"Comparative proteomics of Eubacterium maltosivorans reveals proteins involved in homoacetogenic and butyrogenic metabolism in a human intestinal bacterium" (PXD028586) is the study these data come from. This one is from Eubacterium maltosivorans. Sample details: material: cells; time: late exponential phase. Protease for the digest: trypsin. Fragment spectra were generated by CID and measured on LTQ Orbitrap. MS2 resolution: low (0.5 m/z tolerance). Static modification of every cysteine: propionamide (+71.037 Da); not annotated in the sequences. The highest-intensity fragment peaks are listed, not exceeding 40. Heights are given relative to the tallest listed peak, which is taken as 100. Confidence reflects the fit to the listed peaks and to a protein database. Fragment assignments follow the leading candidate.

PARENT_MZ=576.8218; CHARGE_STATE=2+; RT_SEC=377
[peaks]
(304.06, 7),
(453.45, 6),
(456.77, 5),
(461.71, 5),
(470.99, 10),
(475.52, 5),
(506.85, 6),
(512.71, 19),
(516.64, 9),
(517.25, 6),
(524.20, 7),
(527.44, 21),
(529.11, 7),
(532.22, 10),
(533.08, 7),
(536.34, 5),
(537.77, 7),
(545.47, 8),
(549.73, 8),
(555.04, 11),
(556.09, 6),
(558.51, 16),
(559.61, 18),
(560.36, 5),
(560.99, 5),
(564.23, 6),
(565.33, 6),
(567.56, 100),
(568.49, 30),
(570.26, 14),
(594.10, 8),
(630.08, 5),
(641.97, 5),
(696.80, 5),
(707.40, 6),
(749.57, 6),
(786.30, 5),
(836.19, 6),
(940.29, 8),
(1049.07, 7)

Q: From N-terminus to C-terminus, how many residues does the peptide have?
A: A total of 10 residues.

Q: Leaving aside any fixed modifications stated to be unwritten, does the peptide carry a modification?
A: Nope.

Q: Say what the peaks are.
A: 940.29 -> y(8); 470.99 -> y(8)++; 594.10 -> b(5); 707.40 -> b(6) +L; 567.56 -> p-H2O++

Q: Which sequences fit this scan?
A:
1. IVDEHLKNGK (probable)

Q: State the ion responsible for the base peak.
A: The peak at m/z 567.56 is assigned to p-H2O++, which represents the whole peptide after loss of water.

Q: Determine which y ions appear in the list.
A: y8.

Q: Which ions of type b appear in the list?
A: b5 and b6.